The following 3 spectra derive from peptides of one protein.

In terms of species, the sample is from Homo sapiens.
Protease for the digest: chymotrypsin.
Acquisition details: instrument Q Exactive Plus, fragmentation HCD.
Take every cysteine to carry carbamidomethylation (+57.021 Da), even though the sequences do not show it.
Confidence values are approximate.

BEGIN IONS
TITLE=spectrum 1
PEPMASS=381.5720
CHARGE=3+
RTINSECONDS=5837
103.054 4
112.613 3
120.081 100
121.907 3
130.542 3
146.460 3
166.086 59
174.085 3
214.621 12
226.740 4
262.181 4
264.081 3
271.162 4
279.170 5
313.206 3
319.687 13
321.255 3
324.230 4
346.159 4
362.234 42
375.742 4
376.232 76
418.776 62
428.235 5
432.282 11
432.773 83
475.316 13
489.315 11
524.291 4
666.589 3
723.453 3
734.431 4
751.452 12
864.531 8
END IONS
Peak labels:
120.08	immonium F
432.77	b7²⁺
376.23	b6²⁺
166.09	y1
319.69	b5²⁺
751.45	b6
214.62	b3²⁺
489.32	b8²⁺
864.53	b7
279.17	y2
428.24	b3
271.16	b4²⁺
524.29	b4-NH3
734.43	b6-NH3
313.21	b2
Rank 1: RRDLPLLLF (0.99)

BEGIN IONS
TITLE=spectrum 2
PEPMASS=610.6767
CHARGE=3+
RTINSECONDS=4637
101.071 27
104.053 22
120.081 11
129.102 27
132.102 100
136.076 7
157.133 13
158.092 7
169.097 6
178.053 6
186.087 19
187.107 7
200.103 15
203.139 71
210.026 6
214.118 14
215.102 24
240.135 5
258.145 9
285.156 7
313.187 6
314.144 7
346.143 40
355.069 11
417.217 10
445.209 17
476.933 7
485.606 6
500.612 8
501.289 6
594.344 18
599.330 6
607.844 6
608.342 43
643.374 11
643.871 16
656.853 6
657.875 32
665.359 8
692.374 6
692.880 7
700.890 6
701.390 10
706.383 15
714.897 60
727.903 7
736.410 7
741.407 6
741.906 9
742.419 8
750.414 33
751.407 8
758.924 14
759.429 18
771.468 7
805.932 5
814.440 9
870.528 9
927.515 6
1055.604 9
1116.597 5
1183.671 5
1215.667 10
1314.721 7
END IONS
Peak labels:
132.10	y1
203.14	y2
714.90	b14²⁺
608.34	b12²⁺
346.14	b3
750.41	b15²⁺
657.88	b13²⁺
101.07	immonium Q
215.10	b2
104.05	immonium M
186.09	NA internal
445.21	b4
706.38	b14-NH3²⁺
200.10	AQ internal
214.12	VN internal
417.22	a4
1215.67	b12
741.91	b15-NH3²⁺
258.15	TGV internal
814.44	b16²⁺
285.16	VNA internal
158.09	NA-CO internal
314.14	NAQ internal
187.11	a2
599.33	b12-H2O²⁺
313.19	y3-H2O
240.14	TGV-H2O internal
805.93	b16-NH3²⁺
1116.60	b11
1183.67	y12-NH3
Rank 1: VDMVKGKSLTGVVNAQAL (0.99)

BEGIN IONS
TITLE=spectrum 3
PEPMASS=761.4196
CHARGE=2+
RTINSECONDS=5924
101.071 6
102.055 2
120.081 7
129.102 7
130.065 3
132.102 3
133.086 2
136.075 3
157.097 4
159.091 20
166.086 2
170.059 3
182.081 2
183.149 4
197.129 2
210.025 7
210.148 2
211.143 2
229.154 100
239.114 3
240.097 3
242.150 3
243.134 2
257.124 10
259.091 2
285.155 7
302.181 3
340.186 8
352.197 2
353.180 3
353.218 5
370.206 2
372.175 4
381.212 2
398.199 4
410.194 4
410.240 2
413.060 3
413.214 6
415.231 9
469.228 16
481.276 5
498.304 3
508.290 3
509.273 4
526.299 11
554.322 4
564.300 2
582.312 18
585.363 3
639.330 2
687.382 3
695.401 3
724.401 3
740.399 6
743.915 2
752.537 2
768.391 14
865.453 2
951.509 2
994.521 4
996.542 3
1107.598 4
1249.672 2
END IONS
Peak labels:
229.15	y2
159.09	immonium W
582.31	PLEEI internal
469.23	PLEE internal
768.39	y6-H2O
526.30	b5
257.12	QQ internal
415.23	y3
340.19	PLE internal
285.16	b3
129.10	a2
413.21	b4
101.07	immonium Q
994.52	b9
157.10	b2
1107.60	b10
372.18	LEE internal
509.27	b5-NH3
498.30	a5
508.29	b5-H2O
242.15	QL internal
132.10	y1
996.54	y8
102.06	immonium E
211.14	y2-H2O
370.21	QQL internal
243.13	LE internal
259.09	EE internal
Rank 1: GVQQLPLEEIWPL (0.99)

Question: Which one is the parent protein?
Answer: D-3-phosphoglycerate dehydrogenase (PHGDH, O43175).

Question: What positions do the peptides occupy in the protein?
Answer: GVQQLPLEEIWPL (187-199), VDMVKGKSLTGVVNAQAL (304-321), RRDLPLLLF (460-468).

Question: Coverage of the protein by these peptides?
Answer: 40 of its 533 residues (8%).